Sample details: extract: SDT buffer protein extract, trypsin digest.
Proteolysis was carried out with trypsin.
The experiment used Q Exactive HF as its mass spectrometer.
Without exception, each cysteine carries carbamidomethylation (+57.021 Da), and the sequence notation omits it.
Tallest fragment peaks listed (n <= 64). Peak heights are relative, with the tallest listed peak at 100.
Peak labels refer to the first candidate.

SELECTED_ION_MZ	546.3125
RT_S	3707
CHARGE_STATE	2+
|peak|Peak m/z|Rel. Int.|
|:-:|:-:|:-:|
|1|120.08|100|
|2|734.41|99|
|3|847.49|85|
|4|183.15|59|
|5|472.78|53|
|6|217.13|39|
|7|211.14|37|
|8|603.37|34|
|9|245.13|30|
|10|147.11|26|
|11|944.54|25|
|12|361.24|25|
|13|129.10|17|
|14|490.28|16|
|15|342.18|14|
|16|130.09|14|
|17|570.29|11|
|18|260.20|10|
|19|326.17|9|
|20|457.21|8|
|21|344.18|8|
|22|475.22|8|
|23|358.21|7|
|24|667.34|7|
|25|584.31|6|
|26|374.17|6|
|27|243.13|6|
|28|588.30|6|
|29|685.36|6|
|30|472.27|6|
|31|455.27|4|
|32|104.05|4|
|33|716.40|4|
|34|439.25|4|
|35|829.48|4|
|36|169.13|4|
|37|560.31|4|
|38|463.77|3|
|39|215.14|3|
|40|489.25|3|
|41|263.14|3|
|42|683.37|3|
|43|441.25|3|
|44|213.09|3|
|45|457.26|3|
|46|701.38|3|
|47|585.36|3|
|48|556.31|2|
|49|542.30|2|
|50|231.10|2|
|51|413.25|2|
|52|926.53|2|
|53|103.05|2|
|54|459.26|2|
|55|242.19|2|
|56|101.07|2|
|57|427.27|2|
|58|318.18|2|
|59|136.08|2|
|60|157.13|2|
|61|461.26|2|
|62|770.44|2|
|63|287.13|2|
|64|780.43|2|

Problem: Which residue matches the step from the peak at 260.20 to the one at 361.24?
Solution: The step is 101.04; threonine (T) has residue mass 101.05 and matches it.

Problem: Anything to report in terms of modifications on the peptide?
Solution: No, none.

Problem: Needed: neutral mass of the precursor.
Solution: The neutral mass is 1090.610 Da, from (m/z − 1.00728) × 2.

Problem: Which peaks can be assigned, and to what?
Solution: [(104.05, "M immonium"), (120.08, "F immonium"), (129.10, "y1-H2O"), (130.09, "y1-NH3"), (147.11, "y1"), (183.15, "internal PL-CO"), (211.14, "internal PL"), (213.09, "internal ET-H2O"), (215.14, "internal TL"), (217.13, "a2"), (231.10, "internal ET"), (242.19, "y2-H2O"), (243.13, "internal LE"), (245.13, "b2"), (260.20, "y2"), (326.17, "internal LET-H2O"), (342.18, "internal PLM"), (344.18, "internal LET"), (358.21, "b3"), (361.24, "y3"), (374.17, "internal MLE"), (455.27, "internal PLML"), (457.26, "internal LETL"), (461.26, "a4"), (463.77, "y8-H2O^2"), (472.27, "y4-H2O"), (472.78, "y8^2"), (475.22, "internal MLET"), (489.25, "b4"), (490.28, "y4"), (584.31, "internal PLMLE"), (585.36, "y5-H2O"), (603.37, "y5"), (685.36, "internal PLMLET"), (716.40, "y6-H2O"), (734.41, "y6"), (829.48, "y7-H2O"), (847.49, "y7"), (926.53, "y8-H2O"), (944.54, "y8")]

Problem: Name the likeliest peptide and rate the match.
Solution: FPLMLETLK (near certain)

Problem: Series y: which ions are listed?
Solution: y1, y2, y3, y4, y5, y6, y7 and y8.